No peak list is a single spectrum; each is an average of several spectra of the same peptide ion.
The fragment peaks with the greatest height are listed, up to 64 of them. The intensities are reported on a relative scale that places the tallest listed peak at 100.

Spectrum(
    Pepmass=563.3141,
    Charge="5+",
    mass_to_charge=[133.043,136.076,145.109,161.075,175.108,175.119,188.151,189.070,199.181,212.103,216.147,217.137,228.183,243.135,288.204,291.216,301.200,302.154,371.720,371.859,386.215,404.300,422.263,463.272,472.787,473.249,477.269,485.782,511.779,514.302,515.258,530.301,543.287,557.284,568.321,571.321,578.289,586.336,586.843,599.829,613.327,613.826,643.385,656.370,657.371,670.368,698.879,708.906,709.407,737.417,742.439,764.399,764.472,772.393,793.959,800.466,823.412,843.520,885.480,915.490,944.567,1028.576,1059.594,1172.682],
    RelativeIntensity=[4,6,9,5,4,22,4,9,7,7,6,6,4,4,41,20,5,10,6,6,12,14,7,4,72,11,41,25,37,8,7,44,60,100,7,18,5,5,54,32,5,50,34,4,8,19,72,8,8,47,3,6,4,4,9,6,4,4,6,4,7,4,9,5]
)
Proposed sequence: (+144.10)-AQELRPNC(+57.02)LLGMLLDTK(+144.10)GPEIR, almost certain
PTMs: an iTRAQ 4-plex tag on the N-terminus, carbamidomethylation on C8 and an iTRAQ 4-plex tag on K17
Molecular formula: C116[13C]6H210N34[15N]2O35S2
Theoretical neutral mass: 2811.5343 Da
Intensity explained: 72%
Assigned peaks: 133.043 [imm. C(cam)], 145.109 [whole tag], 161.075 [internal GM-28], 175.119 [y1], 188.151 [a1], 189.070 [internal GM], 212.103 [internal PN], 216.147 [b1], 243.135 [internal EL], 288.204 [y2], 302.154 [internal LGM], 371.720 [b5(2+)], 422.263 [y6(2+)], 472.787 [y7(2+)], 473.249 [b3], 477.269 [b7(2+)], 514.302 [y4], 530.301 [y8(2+)], 557.284 [b8(2+)], 568.321 [b4-18], 571.321 [y5], 586.336 [b4], 586.843 [y9(2+)], 613.826 [b9(2+)], 643.385 [y10(2+)], 670.368 [b10(2+)], 698.879 [b11(2+)], 708.906 [y11(2+)], 709.407 [y11(2+)+i], 737.417 [y12(2+)], 742.439 [b5], 764.399 [b12(2+)], 793.959 [y13(2+)], 843.520 [y6], 944.567 [y7], 1059.594 [y8], 1172.682 [y9]

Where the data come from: Species sampled: Plasmodium falciparum. For these spectra the fragmentation method was HCD.